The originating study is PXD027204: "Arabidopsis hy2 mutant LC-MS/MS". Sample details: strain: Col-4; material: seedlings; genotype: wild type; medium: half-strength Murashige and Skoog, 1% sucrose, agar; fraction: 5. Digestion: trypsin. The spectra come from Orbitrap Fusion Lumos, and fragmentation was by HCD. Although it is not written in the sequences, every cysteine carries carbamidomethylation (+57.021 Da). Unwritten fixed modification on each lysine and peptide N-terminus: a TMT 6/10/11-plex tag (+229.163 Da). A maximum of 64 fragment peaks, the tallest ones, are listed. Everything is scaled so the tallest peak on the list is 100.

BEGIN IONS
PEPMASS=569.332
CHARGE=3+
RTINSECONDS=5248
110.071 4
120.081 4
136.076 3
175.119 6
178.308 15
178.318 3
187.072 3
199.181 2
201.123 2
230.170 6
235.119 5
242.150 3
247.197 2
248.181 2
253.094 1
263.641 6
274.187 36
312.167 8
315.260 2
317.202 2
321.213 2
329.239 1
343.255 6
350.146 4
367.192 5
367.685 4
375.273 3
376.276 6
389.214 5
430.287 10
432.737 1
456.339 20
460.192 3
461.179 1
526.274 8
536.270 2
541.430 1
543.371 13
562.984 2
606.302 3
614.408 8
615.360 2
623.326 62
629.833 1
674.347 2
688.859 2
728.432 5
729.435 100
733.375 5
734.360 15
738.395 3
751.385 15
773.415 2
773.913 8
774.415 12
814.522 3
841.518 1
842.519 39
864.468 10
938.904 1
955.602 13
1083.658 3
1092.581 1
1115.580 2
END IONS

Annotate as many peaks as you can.
- immonium H, 110.071
- y1+, 175.119
- internal-AD, 187.072
- whole tag, 230.170
- internal-PH, 235.119
- internal-IQ, 242.150
- internal-HD, 253.094
- y4++, 263.641
- y2+, 274.187
- y5++, 312.167
- b1+, 317.202
- internal-PHD, 350.146
- y6-H2O++, 367.192
- y6-NH3++, 367.685
- y3+, 389.214
- b2+, 430.287
- y7++, 432.737
- y4+, 526.274
- b3+, 543.371
- y5-NH3+, 606.302
- b4+, 614.408
- y5+, 623.326
- b5+, 729.435
- y6-H2O+, 733.375
- y6-NH3+, 734.360
- y6+, 751.385
- a6+, 814.522
- b6+, 842.519
- y7+, 864.468
- b7+, 955.602
- b8+, 1083.658
- y9+, 1092.581

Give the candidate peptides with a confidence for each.
  SLLADIIQPHDVR (confident)